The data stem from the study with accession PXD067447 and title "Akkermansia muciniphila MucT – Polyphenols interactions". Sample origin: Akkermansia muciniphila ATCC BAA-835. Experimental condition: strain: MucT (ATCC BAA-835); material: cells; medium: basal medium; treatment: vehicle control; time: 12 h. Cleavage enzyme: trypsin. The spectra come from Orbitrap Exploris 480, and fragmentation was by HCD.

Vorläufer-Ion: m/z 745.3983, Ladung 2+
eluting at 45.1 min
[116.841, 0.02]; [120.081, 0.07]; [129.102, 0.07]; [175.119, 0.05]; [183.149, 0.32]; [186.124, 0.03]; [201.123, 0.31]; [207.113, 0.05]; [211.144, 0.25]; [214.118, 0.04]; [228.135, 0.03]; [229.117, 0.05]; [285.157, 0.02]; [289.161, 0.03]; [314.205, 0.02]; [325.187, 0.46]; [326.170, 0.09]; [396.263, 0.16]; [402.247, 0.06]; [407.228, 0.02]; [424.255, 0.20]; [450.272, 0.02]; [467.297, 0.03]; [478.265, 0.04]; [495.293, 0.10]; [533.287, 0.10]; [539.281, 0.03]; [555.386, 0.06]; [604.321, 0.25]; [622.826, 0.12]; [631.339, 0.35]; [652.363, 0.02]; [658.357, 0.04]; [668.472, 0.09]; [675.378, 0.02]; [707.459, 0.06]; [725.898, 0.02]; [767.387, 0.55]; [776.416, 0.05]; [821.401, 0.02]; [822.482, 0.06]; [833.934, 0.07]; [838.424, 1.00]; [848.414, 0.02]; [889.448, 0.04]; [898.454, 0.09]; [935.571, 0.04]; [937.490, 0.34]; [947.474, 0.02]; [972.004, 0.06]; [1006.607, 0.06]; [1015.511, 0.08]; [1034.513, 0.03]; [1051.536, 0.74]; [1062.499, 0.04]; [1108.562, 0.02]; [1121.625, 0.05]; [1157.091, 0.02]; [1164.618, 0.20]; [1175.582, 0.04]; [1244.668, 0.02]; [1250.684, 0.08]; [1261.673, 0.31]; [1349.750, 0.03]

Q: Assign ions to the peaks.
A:
m/z 175.119: y1
m/z 289.161: y2
m/z 402.247: y3
m/z 533.287: y4
m/z 604.321: y5
m/z 767.387: y6
m/z 838.424: y7
m/z 937.490: y8
m/z 1051.536: y9
m/z 1164.618: y10
m/z 1261.673: y11
m/z 631.339: y11²⁺
m/z 229.117: b2
m/z 326.170: b3
m/z 652.363: b6
m/z 821.401: y7-NH3
m/z 1034.513: y9-NH3
m/z 622.826: y11-NH3²⁺
m/z 201.123: a2
m/z 183.149: IP-CO internal
m/z 186.124: NV-CO internal
m/z 211.144: IP internal
m/z 214.118: NV internal
m/z 228.135: LN internal
m/z 285.157: NVA internal
m/z 325.187: PLN internal
m/z 424.255: PLNV internal
m/z 495.293: PLNVA internal
m/z 658.357: PLNVAY internal

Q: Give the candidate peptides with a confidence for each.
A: DIPLNVAYAMLNR (confident, 99%)
Looks chimeric with: LKSIIIPSVSFEDTTVEDAIDYLRKK/4 at m/z 745.91, with b5 555.386, b6 668.472, y5 707.459, y6 822.482, y7 935.571, y8 1006.607, y9 1121.625